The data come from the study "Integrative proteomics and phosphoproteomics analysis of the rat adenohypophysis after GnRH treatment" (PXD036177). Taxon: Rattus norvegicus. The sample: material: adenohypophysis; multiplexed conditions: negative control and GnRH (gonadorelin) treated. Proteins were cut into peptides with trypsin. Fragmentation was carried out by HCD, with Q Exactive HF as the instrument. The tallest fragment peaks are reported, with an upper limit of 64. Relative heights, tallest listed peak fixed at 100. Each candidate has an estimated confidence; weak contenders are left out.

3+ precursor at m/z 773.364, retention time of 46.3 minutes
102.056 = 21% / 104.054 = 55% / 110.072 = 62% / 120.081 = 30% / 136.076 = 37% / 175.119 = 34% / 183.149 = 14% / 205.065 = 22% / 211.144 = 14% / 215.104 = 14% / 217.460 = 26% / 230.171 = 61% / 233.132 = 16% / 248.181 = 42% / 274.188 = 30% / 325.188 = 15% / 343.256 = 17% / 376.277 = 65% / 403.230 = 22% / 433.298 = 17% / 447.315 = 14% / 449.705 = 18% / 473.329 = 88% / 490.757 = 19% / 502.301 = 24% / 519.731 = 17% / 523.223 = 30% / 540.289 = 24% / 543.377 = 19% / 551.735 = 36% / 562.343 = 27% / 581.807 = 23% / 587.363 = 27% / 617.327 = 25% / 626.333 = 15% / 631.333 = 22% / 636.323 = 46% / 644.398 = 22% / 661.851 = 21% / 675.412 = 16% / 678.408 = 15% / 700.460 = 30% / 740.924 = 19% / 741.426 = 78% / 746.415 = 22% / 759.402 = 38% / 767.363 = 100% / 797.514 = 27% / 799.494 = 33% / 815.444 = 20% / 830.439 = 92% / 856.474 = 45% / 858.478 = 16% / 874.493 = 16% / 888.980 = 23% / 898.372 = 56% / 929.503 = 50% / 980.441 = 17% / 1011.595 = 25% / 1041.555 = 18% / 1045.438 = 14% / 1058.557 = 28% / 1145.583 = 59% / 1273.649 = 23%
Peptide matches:
  (tmt)-TSSMMMM(ox)GASEVAQEVEVR - 75%
  (tmt)-TSSMMM(ox)MGASEVAQEVEVR - 20%
The fragments leave the site open.
Measured neutral mass: 2317.070 Da
Fragment assignments under the best match: 767.363 [b5+] | 830.439 [y7+] | 230.171 [tag ion] | 1145.583 [y10+] | 104.054 [M immonium] | 929.503 [y8+] | 636.323 [b4+] | 759.402 [y6+] | 175.119 [y1+] | 274.188 [y2+] | 1058.557 [y9+] | 502.301 [y4+] | 1273.649 [y12+] | 403.230 [y3+] | 102.056 [E immonium] | 1045.438 [b7+]